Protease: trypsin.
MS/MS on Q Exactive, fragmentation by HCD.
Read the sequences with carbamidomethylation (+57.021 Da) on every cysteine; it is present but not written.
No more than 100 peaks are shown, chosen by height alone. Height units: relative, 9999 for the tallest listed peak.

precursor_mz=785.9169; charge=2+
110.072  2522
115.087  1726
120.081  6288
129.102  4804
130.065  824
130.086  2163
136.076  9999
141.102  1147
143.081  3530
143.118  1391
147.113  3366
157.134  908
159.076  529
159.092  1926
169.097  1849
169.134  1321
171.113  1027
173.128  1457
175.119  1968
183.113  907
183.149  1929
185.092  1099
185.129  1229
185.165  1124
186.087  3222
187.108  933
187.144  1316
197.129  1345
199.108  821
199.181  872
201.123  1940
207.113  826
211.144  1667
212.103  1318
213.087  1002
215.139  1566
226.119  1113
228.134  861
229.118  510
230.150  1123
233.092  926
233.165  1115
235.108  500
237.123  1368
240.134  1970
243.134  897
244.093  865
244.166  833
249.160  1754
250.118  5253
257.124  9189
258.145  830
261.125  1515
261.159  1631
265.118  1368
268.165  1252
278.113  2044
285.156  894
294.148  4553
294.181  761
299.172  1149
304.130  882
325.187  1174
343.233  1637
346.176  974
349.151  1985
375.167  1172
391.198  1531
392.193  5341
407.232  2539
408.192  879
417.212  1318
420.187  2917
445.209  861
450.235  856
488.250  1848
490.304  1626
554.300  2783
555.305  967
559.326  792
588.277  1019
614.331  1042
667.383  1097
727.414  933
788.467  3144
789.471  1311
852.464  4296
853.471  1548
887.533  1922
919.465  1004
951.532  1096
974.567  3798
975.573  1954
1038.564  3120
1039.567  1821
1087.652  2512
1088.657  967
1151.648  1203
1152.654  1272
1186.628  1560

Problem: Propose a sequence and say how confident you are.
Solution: AANYLSVGQLFLM(ox)K, near certain, 99%

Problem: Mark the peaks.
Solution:
- a2, 115.087
- F immonium, 120.081
- y1-H2O, 129.102
- y1-NH3, 130.086
- Y immonium, 136.076
- b2, 143.081
- y1, 147.113
- y2-CH4SO, 230.150
- b3, 257.124
- internal VGQ, 285.156
- y2, 294.148
- internal GQL, 299.172
- y3-CH4SO, 343.233
- internal ANY, 349.151
- internal NYL, 391.198
- a4, 392.193
- y3, 407.232
- internal FLM(ox), 408.192
- b4, 420.187
- y4-CH4SO, 490.304
- y4, 554.300
- y4 isotope, 555.305
- y5, 667.383
- y7-CH4SO, 788.467
- y7-CH4SO isotope, 789.471
- y7, 852.464
- y7 isotope, 853.471
- y8-CH4SO, 887.533
- y8, 951.532
- y9-CH4SO, 974.567
- y9-CH4SO isotope, 975.573
- y9, 1038.564
- y9 isotope, 1039.567
- y10-CH4SO, 1087.652
- y10-CH4SO isotope, 1088.657
- y10, 1151.648
- y10 isotope, 1152.654

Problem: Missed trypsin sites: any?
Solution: None.